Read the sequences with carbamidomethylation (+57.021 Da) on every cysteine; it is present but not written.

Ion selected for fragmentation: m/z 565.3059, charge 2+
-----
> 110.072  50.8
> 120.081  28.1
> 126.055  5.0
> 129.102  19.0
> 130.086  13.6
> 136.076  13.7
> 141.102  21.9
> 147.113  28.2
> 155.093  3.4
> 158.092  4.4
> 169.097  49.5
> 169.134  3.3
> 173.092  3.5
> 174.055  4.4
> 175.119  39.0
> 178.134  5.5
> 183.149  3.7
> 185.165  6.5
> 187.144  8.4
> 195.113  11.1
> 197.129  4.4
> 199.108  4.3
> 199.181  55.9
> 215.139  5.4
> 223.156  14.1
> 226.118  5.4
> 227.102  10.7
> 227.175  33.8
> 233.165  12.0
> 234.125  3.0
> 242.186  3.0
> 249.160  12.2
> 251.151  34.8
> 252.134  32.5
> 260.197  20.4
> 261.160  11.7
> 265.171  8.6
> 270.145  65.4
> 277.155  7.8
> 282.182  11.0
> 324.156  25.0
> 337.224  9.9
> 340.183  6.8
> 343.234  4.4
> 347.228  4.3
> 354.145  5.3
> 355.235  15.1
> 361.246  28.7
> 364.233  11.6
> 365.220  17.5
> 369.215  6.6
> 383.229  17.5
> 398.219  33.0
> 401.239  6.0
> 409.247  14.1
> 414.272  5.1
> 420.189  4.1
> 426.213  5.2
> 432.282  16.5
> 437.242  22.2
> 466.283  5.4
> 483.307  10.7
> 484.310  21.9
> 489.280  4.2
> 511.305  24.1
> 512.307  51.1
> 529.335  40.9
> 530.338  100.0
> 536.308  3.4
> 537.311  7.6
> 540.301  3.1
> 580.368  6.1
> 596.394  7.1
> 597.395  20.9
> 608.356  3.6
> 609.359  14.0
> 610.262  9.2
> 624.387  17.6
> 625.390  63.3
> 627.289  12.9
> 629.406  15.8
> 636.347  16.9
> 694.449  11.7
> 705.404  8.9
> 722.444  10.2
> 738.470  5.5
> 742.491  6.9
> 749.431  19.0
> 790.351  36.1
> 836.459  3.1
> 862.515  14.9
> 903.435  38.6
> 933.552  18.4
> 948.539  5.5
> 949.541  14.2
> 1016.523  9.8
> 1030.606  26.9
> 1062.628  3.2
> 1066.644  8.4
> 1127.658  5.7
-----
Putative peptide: ILIYW[Trp->Kynurenin]FDR (favoured)
Precursor neutral mass: 1128.597 Da
Peak labels:
120.081 immonium F
136.076 immonium Y
158.092 y1-NH3
175.119 y1
199.181 a2
227.175 b2
420.189 y3-NH3
610.262 y4-NH3
627.289 y4
790.351 y5
903.435 y6
1016.523 y7

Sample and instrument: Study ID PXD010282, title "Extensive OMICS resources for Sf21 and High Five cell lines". Organisms in this study: Spodoptera frugiperda and Trichoplusia ni. Sample details: strain: Sf21; material: cells; extract: tryptic peptides, high pH reversed-phase prefractionated; method: MaxQuant Andromeda peak list, HCD FTMS. The enzyme used for digestion was trypsin. The peak lists were processed by MaxQuant, which moves fragments of known charge to their 1+ m/z.